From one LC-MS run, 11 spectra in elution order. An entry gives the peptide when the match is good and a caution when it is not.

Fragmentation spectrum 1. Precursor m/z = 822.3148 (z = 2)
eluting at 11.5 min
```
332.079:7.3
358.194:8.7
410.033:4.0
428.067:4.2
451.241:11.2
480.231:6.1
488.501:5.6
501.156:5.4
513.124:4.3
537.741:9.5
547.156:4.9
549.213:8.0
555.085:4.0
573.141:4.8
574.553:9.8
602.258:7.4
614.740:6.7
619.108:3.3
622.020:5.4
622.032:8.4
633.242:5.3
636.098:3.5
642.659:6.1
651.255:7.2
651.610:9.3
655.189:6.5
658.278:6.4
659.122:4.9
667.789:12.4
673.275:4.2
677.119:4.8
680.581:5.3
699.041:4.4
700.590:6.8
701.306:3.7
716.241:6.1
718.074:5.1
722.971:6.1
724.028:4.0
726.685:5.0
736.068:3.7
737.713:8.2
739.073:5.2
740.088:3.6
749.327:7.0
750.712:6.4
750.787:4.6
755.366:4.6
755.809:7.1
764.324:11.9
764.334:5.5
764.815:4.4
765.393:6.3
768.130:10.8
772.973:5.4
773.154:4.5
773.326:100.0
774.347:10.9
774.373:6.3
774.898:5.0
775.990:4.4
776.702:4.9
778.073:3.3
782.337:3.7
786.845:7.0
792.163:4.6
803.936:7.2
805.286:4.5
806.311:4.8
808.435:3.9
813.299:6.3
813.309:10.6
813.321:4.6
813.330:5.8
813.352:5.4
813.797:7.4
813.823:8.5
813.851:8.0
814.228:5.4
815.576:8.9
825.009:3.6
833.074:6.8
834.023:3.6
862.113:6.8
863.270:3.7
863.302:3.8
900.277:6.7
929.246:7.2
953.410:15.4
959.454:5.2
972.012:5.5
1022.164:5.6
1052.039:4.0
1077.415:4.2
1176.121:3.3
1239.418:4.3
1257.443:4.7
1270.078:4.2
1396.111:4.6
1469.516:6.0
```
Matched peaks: 959.454 is y8, 480.231 is y8 2+, 537.741 is y9 2+, 602.258 is y10 2+, 814.228 is b7, 929.246 is b8, 1257.443 is b11, 1469.516 is b13, 658.278 is y11-NH3 2+, 701.306 is y12-H3PO4 2+, 716.241 is b7-H3PO4, 1239.418 is b11-H2O, 773.326 is precursor-H3PO4 2+, 813.309 is precursor-H2O 2+, 813.797 is precursor-NH3 2+, 513.124 is internal-SS(ph)EE
First choice: GSS(ph)EEDEDARTPDR [medium]; or GS(ph)SEEDEDARTPDR [very low]

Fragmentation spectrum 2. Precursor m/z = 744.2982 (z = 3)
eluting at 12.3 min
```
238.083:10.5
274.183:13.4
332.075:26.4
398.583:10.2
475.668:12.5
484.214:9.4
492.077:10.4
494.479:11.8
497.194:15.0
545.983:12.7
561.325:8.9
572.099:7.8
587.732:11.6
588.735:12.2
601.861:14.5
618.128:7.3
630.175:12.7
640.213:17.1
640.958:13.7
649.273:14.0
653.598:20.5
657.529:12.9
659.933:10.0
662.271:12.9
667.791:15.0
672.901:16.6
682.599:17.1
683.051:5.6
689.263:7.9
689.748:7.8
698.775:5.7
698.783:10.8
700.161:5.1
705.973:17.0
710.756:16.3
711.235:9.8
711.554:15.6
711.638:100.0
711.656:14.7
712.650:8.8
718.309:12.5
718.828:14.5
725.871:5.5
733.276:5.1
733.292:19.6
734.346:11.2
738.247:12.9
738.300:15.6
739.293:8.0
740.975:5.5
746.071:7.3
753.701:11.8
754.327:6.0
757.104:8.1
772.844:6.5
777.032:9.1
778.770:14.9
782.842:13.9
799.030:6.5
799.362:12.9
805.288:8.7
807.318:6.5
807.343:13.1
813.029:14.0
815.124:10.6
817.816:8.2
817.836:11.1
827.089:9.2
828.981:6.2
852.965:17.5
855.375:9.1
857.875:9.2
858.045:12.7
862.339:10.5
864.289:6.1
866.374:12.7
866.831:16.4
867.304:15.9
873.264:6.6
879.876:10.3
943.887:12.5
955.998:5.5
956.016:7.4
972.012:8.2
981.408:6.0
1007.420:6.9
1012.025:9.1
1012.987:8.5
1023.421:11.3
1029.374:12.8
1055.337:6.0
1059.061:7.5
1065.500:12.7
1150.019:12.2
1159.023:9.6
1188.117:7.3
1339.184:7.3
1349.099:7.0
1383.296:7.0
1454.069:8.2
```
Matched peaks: 754.327 is y6, 855.375 is y7, 1023.421 is y17 2+, 739.293 is b13 2+, 649.273 is y5-H2O, 772.844 is y13-H3PO4 2+, 711.656 is precursor-H3PO4 3+, 738.300 is precursor-H2O 3+
First choice: GQSQTSPDHRS(ph)DTSS(ph)PEVR [very low]; or GQSQTS(ph)PDHRSDTSS(ph)PEVR [very low]; or GQSQTSPDHRS(ph)DTS(ph)SPEVR [very low]

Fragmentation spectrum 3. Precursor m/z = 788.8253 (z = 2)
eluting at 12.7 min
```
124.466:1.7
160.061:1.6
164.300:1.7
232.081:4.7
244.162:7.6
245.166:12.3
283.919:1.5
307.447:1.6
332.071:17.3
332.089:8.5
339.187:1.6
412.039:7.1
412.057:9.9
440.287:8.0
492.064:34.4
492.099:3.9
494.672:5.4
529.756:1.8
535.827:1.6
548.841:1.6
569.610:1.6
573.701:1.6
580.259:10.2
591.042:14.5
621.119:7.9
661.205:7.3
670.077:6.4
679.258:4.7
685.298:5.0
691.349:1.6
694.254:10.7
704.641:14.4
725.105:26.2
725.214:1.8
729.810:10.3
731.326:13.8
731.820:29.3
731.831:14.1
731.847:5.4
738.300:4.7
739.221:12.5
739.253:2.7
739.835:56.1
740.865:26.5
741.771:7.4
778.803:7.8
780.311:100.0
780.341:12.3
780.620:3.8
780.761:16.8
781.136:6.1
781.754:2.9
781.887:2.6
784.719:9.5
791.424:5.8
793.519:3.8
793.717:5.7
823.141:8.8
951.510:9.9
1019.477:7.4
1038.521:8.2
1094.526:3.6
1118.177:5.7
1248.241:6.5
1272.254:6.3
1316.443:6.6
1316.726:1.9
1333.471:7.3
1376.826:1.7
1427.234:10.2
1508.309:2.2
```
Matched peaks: 244.162 is y2, 440.287 is y4, 1333.471 is b11, 1316.443 is b11-NH3, 739.835 is precursor-H3PO4 2+, 780.311 is precursor-NH3 2+
First choice: QQS(ph)SSSRES(ph)PVPK [very low]; or QQSS(ph)SSRES(ph)PVPK [very low]; or QQSSS(ph)SRES(ph)PVPK [very low]

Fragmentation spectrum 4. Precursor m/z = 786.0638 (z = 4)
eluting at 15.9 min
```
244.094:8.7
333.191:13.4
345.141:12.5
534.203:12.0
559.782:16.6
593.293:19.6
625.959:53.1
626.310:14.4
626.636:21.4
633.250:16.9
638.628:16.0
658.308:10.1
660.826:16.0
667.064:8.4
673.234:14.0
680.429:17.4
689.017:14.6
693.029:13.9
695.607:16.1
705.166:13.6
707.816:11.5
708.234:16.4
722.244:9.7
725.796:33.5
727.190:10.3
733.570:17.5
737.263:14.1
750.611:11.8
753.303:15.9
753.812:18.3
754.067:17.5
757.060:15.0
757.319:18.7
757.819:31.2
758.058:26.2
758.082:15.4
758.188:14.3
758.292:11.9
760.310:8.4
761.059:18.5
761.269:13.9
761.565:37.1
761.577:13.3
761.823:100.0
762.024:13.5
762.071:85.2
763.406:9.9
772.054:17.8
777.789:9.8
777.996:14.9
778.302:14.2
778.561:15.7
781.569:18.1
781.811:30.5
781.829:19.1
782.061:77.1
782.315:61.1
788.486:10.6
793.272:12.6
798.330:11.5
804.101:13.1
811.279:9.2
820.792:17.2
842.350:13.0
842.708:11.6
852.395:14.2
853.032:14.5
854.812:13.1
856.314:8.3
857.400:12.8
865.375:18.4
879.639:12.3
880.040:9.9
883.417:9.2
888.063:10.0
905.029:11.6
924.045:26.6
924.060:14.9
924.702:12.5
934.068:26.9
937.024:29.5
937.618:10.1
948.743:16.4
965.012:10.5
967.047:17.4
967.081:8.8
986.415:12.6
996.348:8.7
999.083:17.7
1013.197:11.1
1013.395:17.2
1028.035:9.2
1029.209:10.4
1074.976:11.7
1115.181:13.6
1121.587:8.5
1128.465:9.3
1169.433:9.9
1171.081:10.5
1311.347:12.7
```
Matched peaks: 333.191 is y2, 559.782 is y9 2+, 625.959 is y15 3+, 842.350 is y21 3+, 693.029 is y23 4+, 244.094 is b2, 811.279 is b7, 937.024 is b24 3+, 1013.395 is y16-NH3 2+, 793.272 is b7-H2O, 345.141 is a3, 761.565 is precursor-H3PO4 4+, 781.569 is precursor-H2O 4+, 781.811 is precursor-NH3 4+, 782.061 is precursor-NH3 4+ isotope, 782.315 is precursor-NH3 4+ 2nd isotope
First choice: NEEDEGHSNSS(ph)PRHS(ph)EAATAQREEWK [very low]; or NEEDEGHSNS(ph)S(ph)PRHSEAATAQREEWK [very low]; or NEEDEGHS(ph)NSS(ph)PRHSEAATAQREEWK [very low]; or NEEDEGHSNS(ph)SPRHS(ph)EAATAQREEWK [very low]

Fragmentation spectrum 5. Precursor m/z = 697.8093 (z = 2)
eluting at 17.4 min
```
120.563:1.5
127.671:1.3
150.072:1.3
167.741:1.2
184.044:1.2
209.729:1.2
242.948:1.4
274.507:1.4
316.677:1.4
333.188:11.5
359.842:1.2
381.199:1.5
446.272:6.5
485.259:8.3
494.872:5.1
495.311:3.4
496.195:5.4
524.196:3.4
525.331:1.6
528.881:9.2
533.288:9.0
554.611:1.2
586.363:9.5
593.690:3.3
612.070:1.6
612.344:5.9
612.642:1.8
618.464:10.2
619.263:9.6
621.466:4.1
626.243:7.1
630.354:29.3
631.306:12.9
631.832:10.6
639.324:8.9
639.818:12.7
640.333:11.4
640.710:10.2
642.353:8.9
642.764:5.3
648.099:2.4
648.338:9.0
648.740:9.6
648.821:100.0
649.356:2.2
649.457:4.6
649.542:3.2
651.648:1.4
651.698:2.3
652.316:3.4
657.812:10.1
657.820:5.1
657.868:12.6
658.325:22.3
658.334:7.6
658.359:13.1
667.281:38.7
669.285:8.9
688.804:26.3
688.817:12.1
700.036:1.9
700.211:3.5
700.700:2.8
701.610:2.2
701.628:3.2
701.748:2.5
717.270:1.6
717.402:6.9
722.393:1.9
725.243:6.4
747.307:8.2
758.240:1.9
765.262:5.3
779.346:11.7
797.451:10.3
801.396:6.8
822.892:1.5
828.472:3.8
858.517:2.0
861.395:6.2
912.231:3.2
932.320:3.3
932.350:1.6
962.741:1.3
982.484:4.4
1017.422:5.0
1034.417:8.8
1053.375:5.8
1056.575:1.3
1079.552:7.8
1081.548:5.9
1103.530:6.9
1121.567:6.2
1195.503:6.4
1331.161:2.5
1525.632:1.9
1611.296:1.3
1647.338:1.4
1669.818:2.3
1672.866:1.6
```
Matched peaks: 333.188 is y3, 446.272 is y4, 630.354 is y6, 765.262 is b7, 612.344 is y6-H2O, 779.346 is y7-H2O, 667.281 is b7-H3PO4, 932.320 is b9-NH3, 648.821 is precursor-H3PO4 2+, 688.804 is precursor-H2O 2+
First choice: (pyro)-QGSGRES(ph)PSLASR [fairly high]
Error: +3.8 ppm | Backbone bonds with an ion: 3 of 12

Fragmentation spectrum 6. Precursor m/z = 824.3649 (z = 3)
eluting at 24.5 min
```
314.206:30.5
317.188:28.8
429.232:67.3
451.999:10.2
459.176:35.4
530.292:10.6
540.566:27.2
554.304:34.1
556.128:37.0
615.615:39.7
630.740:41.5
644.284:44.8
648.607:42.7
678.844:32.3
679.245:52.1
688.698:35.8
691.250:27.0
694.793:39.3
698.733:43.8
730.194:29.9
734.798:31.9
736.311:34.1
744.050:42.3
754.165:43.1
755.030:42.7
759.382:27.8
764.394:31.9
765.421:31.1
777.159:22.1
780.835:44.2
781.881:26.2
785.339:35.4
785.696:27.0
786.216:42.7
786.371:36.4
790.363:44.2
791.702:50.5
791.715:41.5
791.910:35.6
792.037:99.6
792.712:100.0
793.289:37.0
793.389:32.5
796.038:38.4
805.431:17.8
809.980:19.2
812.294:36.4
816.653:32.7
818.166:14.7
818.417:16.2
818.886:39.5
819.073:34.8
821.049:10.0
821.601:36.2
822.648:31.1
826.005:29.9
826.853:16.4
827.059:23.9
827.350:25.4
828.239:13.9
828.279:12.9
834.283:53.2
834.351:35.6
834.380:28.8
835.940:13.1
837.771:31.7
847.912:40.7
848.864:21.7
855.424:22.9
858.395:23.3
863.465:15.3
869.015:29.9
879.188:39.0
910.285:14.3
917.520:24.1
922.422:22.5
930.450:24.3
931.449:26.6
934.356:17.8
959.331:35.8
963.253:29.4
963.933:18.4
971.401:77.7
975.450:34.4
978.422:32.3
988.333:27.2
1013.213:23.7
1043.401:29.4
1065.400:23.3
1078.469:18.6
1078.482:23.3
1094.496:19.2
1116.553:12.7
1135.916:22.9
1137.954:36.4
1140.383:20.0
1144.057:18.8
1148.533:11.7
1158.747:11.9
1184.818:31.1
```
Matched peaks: 930.450 is y8, 971.401 is y16 2+, 1078.469 is y18 2+, 429.232 is b4, 530.292 is b5, 764.394 is b7, 863.465 is b8, 630.740 is y10-H2O 2+, 922.422 is y16-H3PO4 2+, 791.702 is precursor-H3PO4 3+, 792.037 is precursor-H3PO4 3+ isotope, 931.449 is y8 isotope
First choice: DSLITPHVSRSS(ph)T(ph)PRESPC(cam)GK [very low]; or DSLITPHVSRS(ph)ST(ph)PRESPC(cam)GK [very low]; or DSLITPHVS(ph)RSST(ph)PRESPC(cam)GK [very low]; or DSLITPHVSRS(ph)S(ph)TPRESPC(cam)GK [very low]

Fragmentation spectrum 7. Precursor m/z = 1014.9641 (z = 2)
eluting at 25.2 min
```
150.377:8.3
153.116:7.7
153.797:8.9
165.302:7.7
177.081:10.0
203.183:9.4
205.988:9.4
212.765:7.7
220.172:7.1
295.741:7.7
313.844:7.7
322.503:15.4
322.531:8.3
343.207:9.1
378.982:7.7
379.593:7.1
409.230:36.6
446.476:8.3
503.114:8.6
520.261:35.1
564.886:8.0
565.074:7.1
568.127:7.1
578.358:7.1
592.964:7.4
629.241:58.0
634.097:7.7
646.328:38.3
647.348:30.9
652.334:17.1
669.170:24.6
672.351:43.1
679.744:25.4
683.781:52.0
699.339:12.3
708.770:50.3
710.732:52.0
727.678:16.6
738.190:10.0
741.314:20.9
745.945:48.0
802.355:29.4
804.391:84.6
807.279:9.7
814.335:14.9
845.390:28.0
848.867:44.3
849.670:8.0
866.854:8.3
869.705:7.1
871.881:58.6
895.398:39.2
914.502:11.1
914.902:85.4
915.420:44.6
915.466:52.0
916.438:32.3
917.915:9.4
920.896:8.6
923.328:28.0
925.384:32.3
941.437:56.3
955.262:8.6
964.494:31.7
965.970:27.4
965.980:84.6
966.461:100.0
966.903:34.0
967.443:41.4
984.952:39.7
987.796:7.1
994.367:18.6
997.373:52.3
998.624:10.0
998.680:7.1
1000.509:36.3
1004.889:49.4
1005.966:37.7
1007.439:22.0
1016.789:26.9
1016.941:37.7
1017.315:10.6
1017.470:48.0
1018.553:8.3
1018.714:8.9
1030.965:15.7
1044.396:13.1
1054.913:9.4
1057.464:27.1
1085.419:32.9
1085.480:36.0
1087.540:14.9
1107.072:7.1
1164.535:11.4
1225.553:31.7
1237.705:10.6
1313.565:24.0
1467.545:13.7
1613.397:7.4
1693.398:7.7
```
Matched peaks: 647.348 is y6, 814.335 is y7, 1225.553 is y11, 802.355 is y15 2+, 914.902 is y17 2+, 646.328 is b6, 804.391 is b8, 1000.509 is b10, 1087.540 is b11, 925.384 is y8-NH3, 699.339 is b7-H2O, 965.980 is precursor-H3PO4 2+, 1005.966 is precursor-H2O 2+
First choice: LSPQGYASPVSQS(ph)PQTSSK [medium]; or LSPQGYASPVSQSPQTSS(ph)K [very low]; or LSPQGYASPVSQSPQTS(ph)SK [very low]

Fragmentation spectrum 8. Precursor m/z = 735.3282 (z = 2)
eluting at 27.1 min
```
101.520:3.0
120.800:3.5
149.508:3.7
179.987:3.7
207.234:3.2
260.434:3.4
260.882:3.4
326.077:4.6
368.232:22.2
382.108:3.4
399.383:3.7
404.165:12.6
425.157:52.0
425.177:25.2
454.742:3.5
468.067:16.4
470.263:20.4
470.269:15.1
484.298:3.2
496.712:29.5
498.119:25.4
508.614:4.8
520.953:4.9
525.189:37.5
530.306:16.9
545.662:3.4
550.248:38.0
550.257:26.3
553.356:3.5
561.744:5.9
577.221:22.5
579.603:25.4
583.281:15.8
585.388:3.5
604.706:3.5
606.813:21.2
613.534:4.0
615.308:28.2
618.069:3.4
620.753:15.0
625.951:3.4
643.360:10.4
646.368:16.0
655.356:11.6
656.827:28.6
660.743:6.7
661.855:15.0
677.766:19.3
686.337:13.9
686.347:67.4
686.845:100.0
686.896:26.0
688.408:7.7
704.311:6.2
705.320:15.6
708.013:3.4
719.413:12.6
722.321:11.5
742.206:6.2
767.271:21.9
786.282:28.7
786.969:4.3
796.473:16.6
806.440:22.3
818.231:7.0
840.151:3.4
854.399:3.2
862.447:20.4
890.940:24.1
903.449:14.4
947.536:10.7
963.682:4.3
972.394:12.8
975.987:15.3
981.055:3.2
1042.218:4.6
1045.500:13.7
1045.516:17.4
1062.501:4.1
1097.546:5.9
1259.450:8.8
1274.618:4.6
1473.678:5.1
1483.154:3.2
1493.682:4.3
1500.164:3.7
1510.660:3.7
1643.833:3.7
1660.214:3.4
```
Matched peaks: 470.269 is y4, 1045.500 is y9, 425.157 is b3, 722.321 is b6, 947.536 is y9-H3PO4, 704.311 is b6-H2O, 686.347 is precursor-H3PO4 2+, 686.845 is precursor-H3PO4 2+ isotope
First choice: S(ph)RTPSLPT(ph)PPTR [medium]; or SRT(ph)PSLPT(ph)PPTR [very low]

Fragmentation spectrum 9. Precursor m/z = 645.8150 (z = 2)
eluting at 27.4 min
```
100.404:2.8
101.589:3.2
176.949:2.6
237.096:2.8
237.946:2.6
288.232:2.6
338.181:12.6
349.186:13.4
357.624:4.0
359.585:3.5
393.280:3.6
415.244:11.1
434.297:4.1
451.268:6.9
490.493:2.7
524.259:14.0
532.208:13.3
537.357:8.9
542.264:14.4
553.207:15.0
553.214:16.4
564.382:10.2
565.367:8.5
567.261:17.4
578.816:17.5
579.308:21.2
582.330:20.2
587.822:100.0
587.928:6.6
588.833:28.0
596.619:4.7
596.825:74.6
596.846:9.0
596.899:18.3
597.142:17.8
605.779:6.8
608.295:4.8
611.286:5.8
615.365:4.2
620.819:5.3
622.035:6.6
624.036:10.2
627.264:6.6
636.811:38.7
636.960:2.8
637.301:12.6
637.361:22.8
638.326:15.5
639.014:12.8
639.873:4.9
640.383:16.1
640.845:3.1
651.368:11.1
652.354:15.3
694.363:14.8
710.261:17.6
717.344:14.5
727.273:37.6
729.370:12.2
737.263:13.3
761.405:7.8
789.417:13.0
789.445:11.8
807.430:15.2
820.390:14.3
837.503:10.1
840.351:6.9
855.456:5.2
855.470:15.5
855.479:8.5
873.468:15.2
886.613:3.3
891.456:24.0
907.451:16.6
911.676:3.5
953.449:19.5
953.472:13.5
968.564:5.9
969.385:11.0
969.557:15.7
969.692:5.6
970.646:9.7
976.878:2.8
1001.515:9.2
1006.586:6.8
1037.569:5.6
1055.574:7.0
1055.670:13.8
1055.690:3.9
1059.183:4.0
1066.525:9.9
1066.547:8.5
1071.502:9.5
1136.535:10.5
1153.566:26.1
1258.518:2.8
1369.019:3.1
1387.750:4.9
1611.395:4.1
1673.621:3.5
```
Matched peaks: 553.214 is y4, 727.273 is y6, 840.351 is y7, 953.449 is y8, 1066.525 is y9, 1153.566 is y10, 338.181 is b3, 451.268 is b4, 542.264 is y5-H3PO4, 710.261 is y6-NH3, 855.470 is y8-H3PO4, 968.564 is y9-H3PO4, 1055.574 is y10-H3PO4, 1136.535 is y10-NH3, 807.430 is b8-H3PO4, 596.825 is precursor-H3PO4 2+, 636.811 is precursor-H2O 2+, 637.301 is precursor-NH3 2+
First choice: HSLLLSSS(ph)PNR [fairly high]; or HSLLLSS(ph)SPNR [very low]
Error: +2.0 ppm | Backbone bonds with an ion: 6 of 10

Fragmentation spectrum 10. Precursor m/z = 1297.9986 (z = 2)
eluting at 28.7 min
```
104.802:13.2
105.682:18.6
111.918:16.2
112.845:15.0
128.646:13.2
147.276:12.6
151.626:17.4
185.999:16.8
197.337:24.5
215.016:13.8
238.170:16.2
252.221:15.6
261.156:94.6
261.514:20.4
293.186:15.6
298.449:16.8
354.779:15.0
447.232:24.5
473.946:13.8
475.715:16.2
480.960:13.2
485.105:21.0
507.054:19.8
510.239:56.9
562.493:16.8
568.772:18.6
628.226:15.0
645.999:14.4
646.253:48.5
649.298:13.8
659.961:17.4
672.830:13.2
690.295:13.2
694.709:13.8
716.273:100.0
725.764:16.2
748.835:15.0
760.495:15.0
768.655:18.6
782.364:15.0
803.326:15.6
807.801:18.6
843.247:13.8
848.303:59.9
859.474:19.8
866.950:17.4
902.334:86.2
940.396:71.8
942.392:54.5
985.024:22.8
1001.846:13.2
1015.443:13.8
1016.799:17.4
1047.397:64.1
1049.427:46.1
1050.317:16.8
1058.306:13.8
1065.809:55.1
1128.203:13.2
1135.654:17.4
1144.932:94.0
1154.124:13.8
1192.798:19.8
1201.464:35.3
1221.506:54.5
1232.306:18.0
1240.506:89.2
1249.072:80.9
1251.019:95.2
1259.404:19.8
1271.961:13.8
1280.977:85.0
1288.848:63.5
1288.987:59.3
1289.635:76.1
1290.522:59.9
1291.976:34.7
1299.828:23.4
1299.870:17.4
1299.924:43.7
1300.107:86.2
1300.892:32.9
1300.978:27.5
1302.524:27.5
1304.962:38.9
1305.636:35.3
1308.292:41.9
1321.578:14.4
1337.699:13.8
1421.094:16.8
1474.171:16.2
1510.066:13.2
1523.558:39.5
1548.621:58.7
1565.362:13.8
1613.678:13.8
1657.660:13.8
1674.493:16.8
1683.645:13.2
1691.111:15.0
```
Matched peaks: 261.156 is y2, 447.232 is y3, 940.396 is y8, 1548.621 is y13, 646.253 is b5, 848.303 is b7, 1047.397 is b10, 1201.464 is y10-NH3, 1144.932 is y21-H2O 2+, 902.334 is b8-NH3, 1523.558 is b14-NH3, 1288.987 is precursor-H2O 2+
First choice: QC(cam)LEDSDAGASNEYDSS(ph)PAAWNK [medium]; or QC(cam)LEDSDAGASNEYDS(ph)SPAAWNK [very low]; or QC(cam)LEDSDAGASNEY(ph)DSSPAAWNK [very low]

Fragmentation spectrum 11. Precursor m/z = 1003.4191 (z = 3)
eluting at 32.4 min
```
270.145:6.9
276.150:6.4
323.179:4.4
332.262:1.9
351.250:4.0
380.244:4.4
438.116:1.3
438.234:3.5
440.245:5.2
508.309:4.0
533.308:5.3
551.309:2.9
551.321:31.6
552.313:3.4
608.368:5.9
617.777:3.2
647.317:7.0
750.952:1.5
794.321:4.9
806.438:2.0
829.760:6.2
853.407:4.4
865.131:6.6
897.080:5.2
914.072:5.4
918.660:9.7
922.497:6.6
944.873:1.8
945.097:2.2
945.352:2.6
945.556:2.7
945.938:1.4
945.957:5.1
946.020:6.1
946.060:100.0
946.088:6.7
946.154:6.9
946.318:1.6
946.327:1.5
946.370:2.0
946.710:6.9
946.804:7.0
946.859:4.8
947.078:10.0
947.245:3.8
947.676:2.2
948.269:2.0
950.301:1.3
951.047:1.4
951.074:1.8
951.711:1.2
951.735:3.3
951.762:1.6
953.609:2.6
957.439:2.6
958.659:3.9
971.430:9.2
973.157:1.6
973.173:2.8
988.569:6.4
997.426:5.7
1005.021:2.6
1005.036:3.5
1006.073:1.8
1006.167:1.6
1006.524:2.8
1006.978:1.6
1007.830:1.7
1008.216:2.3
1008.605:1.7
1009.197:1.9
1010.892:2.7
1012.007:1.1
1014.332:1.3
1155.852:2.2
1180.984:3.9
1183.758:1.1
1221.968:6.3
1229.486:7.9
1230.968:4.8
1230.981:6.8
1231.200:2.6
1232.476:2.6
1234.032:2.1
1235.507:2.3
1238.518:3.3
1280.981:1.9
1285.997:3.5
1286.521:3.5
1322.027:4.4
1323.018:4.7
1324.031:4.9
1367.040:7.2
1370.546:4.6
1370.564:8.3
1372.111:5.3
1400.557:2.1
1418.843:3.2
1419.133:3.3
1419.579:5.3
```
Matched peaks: 276.150 is y2, 1370.564 is y11, 1229.486 is y20 2+, 1285.997 is y21 2+, 270.145 is b3, 438.234 is b5, 551.321 is b6, 806.438 is b9, 1367.040 is b24 2+, 533.308 is b6-H2O, 997.426 is precursor-H2O 3+
First choice: TAPPALPTGY(ph)DSEEEEESRPMSYDEK [low]; or TAPPALPTGYDSEEEEESRPMSY(ph)DEK [very low]

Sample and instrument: The biological material was derived from Homo sapiens. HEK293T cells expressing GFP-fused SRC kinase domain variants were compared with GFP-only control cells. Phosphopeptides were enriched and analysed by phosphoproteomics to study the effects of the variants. Conditions of this sample: strain: HEK293T; material: cell lysate; extract: TiO2 phosphopeptide enrichment. enzyme=trypsin.